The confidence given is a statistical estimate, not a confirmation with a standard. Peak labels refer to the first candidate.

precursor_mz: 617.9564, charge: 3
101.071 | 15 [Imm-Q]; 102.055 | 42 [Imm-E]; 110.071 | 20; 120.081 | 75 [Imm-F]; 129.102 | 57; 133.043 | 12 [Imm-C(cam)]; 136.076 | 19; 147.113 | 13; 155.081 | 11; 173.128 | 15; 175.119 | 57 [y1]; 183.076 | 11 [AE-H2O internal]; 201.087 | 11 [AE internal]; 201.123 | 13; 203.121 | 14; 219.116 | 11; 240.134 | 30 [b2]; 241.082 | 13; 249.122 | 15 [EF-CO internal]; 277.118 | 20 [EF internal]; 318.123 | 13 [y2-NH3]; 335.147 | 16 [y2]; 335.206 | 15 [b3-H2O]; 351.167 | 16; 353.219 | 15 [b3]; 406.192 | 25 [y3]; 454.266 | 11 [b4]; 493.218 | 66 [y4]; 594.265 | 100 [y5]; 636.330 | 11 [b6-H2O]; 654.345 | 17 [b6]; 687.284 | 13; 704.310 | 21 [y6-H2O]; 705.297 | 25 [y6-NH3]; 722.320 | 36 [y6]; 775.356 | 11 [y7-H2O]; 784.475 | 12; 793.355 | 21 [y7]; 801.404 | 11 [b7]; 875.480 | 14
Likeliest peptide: (pyro)-QKLTAEFEEAQTSAC(cam)R (high, 99%)
Modifications: cyclisation to pyroglutamate on the N-terminus and carbamidomethylation on C15 | Mass error: +0.3 ppm | Share of listed intensity explained: 75% | Bonds covered: 12 of 15 | Protein: Ribosome-binding protein 1 (RRBP1, Q9P2E9) | Protein positions: 1309-1324 | Species: Homo sapiens | Precursor neutral mass: 1850.847 Da | Residues whose order the peaks leave open: Q1-K2, A5-E6

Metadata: Species: Homo sapiens. The sample: material: fibroblast cells; treatment: interleukin 1-beta; extract: nuclear protein fraction; method: data-dependent LC-MS/MS, Q Exactive, label-free. Digestion: trypsin. Fragmentation mode: HCD.